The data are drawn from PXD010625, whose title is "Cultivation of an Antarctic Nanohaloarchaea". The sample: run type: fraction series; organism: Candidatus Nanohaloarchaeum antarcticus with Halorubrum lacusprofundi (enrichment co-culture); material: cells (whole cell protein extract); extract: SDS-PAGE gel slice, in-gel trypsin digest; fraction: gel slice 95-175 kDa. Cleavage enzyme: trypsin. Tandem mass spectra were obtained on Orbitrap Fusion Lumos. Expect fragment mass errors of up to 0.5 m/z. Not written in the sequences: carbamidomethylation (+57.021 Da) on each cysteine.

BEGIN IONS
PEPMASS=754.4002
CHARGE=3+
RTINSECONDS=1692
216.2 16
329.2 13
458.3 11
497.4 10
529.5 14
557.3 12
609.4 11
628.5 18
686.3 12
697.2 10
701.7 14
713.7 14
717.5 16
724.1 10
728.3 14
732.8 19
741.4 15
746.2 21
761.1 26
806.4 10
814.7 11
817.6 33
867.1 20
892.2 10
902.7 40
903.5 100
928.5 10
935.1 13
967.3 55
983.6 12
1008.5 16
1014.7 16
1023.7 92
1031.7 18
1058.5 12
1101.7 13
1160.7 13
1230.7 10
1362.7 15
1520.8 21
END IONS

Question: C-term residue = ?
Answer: Lysine (K).

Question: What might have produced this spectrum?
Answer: {"SKLEAVLSASDEKPSSSVVEAK": "99%"}

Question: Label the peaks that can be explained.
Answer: 216.2 b2, 329.2 b3 or y3-H2O, 458.3 b4, 529.5 b5, 628.5 b6, 717.5 y14^2, 728.3 b14^2, 741.4 b7, 761.1 y15^2, 806.4 y8, 817.6 y16^2, 867.1 y17^2, 902.7 y18^2, 903.5 y9, 967.3 y19^2, 1023.7 y20^2, 1031.7 y10, 1058.5 b21^2, 1101.7 b11, 1160.7 y11, 1230.7 b12, 1362.7 y13, 1520.8 y15

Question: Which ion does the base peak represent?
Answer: For m/z 903.5, the assignment is y9: the last 9 residues (PSSSVVEAK), charge 1+.